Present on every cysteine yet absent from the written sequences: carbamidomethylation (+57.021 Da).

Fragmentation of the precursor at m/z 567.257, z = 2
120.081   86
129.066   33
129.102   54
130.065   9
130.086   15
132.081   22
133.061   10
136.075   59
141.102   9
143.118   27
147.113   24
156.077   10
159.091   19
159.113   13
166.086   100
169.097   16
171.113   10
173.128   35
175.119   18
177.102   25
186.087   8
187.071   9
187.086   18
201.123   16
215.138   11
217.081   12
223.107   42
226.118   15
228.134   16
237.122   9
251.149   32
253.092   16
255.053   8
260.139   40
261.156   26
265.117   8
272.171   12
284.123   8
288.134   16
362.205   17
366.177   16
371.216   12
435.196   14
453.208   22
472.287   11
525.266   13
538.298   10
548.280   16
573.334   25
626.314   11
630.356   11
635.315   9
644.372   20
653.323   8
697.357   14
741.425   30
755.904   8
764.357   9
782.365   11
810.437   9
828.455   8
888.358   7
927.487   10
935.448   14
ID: LHDSISEEGF - high, 99%
Molecular formula: C49H72N12O19 | Termini: one end was not made by the enzyme | Order not shown by the fragments: L1-H2, I5-S6
Matched peaks: 166.086 -> y1 | 223.107 -> y2 | 251.149 -> b2 | 366.177 -> b3 | 453.208 -> b4 | 653.323 -> b6 | 782.365 -> b7 | 435.196 -> b4-18 | 548.280 -> b5-18 | 635.315 -> b6-18 | 764.357 -> b7-18 | 120.081 -> imm(F)

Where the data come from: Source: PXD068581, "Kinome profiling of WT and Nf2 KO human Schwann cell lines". The sample originates from Homo sapiens. Sample details: strain: hTERT ipn02.3 2lambda Schwann cell line; material: cultured Schwann cells; genotype: NF2 knockout; clone: NF2 knockout clone 3; medium: DMEM with 10% fetal bovine serum; extract: multiplexed kinase inhibitor bead (MIB) enrichment. The protein sample was treated with trypsin for digestion. These are HCD spectra acquired on Q Exactive HF.